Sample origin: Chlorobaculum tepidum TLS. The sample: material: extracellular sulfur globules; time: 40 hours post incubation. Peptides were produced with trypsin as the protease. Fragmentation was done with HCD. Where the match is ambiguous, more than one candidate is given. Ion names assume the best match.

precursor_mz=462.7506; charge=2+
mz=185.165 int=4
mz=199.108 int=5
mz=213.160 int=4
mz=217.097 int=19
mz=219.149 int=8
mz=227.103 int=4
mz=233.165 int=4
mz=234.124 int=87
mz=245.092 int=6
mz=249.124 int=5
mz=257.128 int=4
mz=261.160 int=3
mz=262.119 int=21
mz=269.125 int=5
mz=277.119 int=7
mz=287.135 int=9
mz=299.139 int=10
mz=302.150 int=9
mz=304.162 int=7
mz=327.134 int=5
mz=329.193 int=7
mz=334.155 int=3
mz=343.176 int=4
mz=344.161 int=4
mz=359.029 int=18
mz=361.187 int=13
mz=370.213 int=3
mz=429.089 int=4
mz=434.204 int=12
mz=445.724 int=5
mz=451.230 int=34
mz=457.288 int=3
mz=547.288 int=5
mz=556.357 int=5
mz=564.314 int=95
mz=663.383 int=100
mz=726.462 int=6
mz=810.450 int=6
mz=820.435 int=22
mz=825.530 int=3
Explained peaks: 304.162 is y2 +ER, 451.230 is y3 +F, 564.314 is y4 +L, 663.383 is y5 +V, 810.450 is y6 +F, 262.119 is b2 +NF, 361.187 is b3 +V, 287.135 is y2-NH3, 434.204 is y3-NH3, 547.288 is y4-NH3, 245.092 is b2-NH3, 343.176 is b3-H2O, 344.161 is b3-NH3, 234.124 is a2, 185.165 is internal-VL-CO, 213.160 is internal-VL, 233.165 is internal-LF-CO, 249.124 is internal-FE-CO, 261.160 is internal-LF, 277.119 is internal-FE
Match: NFVLFER (99%)
Mods: none; Elemental formula: C44H65N11O11; Theoretical neutral mass: 923.4865 Da; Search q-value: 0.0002; Protein match: PolyA polymerase family protein (CT0990, Q8KDQ5); Residues: 69-75; Taxon: Chlorobaculum tepidum; Measured neutral mass: 923.487 Da